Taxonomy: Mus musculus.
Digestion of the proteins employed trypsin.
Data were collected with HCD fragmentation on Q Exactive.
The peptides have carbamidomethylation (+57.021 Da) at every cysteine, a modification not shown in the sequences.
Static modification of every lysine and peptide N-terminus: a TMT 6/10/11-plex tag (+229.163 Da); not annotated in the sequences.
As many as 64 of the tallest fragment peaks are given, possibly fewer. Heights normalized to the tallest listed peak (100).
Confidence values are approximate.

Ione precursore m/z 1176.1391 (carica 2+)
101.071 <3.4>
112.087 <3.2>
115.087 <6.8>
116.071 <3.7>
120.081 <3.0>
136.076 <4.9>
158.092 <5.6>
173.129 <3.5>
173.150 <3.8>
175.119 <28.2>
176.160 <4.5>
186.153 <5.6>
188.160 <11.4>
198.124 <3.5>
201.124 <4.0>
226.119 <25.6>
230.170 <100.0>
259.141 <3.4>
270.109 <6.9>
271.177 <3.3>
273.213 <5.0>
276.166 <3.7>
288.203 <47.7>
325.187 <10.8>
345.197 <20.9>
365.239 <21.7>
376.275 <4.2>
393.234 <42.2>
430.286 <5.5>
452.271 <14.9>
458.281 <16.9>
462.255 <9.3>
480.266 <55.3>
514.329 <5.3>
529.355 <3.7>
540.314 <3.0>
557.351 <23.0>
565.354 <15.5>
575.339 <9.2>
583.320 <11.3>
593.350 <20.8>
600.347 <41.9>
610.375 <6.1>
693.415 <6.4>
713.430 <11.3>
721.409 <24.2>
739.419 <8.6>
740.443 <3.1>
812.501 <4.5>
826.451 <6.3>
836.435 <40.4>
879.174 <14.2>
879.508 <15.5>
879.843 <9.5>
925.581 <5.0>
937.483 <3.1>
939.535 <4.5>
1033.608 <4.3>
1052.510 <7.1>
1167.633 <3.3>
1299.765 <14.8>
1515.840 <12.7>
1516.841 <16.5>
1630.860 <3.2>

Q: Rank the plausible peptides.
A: YSIQN(deam)TDSSSLLVIPQVTR - 99%

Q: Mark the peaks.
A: 175.12 y1, 276.17 y2, 600.35 y5, 713.43 y6, 812.50 y7, 925.58 y8, 1299.77 y12, 1515.84 y14, 1630.86 y15, 393.23 b1, 480.27 b2, 593.35 b3, 721.41 b4, 836.44 b5, 937.48 b6, 1052.51 b7, 158.09 y1-NH3, 259.14 y2-NH3, 583.32 y5-NH3, 462.26 b2-H2O, 575.34 b3-H2O, 365.24 a1, 452.27 a2, 565.35 a3, 693.42 a4, 1167.63 p-NH3^2+, 173.13 internal SI-CO, 198.12 internal PQ-CO, 201.12 internal SI, 226.12 internal PQ, 325.19 internal PQV, 101.07 immonium Q, 112.09 immonium R-NH3, 136.08 immonium Y, 230.17 whole tag, 1516.84 y14 13C